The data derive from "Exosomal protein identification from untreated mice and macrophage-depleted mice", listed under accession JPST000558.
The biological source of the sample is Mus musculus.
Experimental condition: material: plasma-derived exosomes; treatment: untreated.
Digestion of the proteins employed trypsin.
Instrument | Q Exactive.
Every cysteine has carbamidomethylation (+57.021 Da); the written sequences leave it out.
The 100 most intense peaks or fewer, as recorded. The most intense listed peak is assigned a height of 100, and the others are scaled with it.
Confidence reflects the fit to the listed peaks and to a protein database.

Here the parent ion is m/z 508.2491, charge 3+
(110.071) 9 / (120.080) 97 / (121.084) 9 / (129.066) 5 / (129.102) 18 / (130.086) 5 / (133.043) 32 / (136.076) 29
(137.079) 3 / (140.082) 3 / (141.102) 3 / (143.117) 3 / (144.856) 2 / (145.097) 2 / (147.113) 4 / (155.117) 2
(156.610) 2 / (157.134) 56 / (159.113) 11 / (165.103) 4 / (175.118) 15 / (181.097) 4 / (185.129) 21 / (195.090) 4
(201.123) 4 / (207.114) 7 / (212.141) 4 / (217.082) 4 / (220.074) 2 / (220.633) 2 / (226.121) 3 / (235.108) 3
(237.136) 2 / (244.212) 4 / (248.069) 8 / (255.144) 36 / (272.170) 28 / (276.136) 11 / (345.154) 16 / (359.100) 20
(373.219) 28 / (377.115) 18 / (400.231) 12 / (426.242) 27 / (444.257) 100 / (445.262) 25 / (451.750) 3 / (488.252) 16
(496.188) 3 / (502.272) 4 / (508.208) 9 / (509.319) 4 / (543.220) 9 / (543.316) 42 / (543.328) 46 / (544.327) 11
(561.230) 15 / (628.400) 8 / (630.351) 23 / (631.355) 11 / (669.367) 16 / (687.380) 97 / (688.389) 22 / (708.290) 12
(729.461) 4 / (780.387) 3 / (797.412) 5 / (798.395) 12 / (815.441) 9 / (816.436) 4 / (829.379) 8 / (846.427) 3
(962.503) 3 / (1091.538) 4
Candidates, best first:
#1 ALCSEFQGSVATPR: very strong, 99%
Modified residues: only the fixed ones | Formula: C64H103N19O22S | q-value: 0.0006 | From protein: Mannose-binding protein C (Mbl2, P41317) | Observed mass: 1521.725 Da
Peak labels: 444.257 [y4], 687.380 [y7], 120.080 [F immonium], 157.134 [a2], 543.328 [y5], 255.144 [y2-NH3], 133.043 [C(cam) immonium], 272.170 [y2], 373.219 [y3], 426.242 [y4-H2O], 445.262 [y4 isotope], 630.351 [y6], 688.389 [y7 isotope], 185.129 [b2], 669.367 [y7-H2O], 345.154 [b3], 561.230 [b5], 175.118 [y1], 798.395 [y8-NH3], 708.290 [b6], 544.327 [y5 isotope], 631.355 [y6 isotope], 276.136 [FQ internal], 815.441 [y8], 543.220 [b5-H2O], 121.084 [F immonium isotope], 248.069 [CS internal], 797.412 [y8-H2O], 217.082 [SE internal], 1091.538 [y10], 962.503 [y9], 220.074 [CS-CO internal]